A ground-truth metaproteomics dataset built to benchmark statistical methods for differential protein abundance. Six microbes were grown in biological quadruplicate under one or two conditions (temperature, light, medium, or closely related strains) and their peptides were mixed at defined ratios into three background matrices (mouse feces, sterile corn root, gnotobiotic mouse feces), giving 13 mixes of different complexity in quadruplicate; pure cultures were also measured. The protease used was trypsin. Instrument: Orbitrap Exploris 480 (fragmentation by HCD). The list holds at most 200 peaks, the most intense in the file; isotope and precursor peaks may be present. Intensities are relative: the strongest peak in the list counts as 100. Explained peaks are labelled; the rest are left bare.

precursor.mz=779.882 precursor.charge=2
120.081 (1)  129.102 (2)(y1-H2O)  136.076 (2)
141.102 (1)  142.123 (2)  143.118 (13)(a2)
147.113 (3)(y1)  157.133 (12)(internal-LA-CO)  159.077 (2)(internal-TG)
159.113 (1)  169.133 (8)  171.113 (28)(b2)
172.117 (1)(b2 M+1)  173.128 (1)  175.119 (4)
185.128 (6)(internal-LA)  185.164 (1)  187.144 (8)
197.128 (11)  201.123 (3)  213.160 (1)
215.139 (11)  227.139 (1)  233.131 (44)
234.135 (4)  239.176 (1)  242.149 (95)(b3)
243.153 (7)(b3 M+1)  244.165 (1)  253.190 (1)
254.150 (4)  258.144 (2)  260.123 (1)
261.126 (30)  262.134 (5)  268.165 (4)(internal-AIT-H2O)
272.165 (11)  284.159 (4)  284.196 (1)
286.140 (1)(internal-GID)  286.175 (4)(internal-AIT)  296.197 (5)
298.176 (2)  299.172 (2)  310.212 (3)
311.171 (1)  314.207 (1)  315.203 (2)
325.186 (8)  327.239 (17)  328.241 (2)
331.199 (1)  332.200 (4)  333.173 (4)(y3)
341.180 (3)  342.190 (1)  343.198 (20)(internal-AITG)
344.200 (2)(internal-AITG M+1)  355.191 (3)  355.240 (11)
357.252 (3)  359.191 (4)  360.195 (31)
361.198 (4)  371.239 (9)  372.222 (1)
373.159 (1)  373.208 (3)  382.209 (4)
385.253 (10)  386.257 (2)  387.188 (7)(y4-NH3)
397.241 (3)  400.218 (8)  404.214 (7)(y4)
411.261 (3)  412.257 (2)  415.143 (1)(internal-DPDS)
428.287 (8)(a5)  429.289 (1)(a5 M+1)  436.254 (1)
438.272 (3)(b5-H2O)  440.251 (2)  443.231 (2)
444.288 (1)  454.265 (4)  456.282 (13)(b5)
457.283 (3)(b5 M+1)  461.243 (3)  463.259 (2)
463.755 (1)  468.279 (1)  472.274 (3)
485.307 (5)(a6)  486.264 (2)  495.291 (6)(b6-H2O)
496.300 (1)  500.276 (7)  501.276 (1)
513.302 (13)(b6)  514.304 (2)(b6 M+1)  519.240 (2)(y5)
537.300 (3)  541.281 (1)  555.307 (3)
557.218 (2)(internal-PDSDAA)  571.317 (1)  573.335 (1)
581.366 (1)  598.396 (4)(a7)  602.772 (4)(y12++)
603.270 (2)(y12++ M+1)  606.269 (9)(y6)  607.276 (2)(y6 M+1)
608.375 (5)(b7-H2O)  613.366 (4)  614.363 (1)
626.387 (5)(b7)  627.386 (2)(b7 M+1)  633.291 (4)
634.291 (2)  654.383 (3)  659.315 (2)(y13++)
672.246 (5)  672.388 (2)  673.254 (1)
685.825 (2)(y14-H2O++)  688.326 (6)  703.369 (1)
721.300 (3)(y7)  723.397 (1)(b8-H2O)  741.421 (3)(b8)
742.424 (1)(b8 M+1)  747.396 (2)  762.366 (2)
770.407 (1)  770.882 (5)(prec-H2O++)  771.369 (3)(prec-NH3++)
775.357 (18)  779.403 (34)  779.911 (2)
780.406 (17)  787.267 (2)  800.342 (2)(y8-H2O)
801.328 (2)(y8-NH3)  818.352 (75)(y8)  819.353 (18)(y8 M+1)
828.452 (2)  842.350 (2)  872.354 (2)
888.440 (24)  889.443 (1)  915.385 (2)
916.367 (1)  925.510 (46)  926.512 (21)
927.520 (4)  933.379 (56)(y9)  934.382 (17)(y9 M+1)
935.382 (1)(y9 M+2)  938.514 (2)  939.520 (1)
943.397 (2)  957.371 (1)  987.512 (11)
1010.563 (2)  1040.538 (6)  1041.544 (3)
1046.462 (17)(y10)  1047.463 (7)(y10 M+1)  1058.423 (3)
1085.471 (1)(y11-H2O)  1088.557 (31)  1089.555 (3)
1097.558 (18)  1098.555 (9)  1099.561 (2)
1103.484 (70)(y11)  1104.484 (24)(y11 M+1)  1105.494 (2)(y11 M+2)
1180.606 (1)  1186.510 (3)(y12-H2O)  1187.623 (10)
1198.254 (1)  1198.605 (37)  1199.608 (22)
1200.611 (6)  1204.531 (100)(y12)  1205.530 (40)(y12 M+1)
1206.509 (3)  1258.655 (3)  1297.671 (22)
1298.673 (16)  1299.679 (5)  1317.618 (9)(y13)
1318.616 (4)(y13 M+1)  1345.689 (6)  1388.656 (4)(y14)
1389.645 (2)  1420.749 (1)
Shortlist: {"GLAITGIDPDSDAADK": 0.99}
Molecular formula: C65H107N17O27
Calculated monoisotopic mass: 1557.7522 Da
Explained intensity: 49%
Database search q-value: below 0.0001
Probable second peptide in the scan: LTSAVTVLSSDDPVR [z=2] - y1 at 175.12 | b2 at 215.14 | y3 at 371.24 | b4 at 373.21 | b5 at 472.27 | y4 at 486.26 | b7 at 672.39 | y6 at 688.33 | y7 at 775.36 | y8 at 888.44 | y9 at 987.51 | y10 at 1088.56 | y11 at 1187.62 | y13 at 1345.69